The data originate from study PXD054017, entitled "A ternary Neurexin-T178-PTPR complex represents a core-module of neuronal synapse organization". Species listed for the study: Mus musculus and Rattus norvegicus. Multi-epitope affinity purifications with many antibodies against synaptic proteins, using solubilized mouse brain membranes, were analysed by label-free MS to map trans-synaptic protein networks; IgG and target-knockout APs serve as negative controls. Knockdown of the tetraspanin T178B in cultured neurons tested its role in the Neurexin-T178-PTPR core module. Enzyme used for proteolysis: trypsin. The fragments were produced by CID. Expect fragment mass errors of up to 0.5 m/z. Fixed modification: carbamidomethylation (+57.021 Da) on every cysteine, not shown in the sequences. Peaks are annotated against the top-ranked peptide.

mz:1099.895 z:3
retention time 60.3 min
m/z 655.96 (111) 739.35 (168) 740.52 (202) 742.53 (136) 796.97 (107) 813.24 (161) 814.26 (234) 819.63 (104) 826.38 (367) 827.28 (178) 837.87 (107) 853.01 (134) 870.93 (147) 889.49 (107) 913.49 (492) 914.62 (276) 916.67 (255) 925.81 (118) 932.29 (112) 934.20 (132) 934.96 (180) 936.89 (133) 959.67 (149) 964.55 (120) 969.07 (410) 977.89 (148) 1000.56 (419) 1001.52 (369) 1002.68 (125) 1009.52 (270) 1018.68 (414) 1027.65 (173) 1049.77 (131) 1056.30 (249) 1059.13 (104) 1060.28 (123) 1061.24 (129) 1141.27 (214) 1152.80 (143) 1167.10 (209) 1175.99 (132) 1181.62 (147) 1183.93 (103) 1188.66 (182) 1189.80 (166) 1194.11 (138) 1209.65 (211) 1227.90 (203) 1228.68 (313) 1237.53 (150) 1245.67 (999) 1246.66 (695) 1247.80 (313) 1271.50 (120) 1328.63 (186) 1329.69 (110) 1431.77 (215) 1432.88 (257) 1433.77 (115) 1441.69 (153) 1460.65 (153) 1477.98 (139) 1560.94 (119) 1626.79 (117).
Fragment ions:
739.35 y7
826.38 y8
913.49 y9
1000.56 y10
1188.66 y12
1245.67 y13
1431.77 y15
1059.13 y21²⁺
1181.62 b11
934.20 b17²⁺
1228.68 y13-NH3
1328.63 b12 or b26²⁺
827.28 y8 iso1
914.62 y9 iso1
1189.80 y12 iso1
1246.66 y13 iso1
Top hit: SHPSLSTTNQQM[Oxidation]SPIIQSVGSTSSSPALLGIR
P(correct): 0.90
Lower-ranked matches: none found
Mods: oxidation on M12; Elemental formula: C138H233N41O50S; Calculated monoisotopic mass: 3296.6671 Da; Matched intensity: 38%; Cleavages seen: 8 of 31; Protein's organism: Mus musculus; Order not fixed by the main ion series: S1-Q11, M12-Q17, S18-V19, S21-T22, P26-R32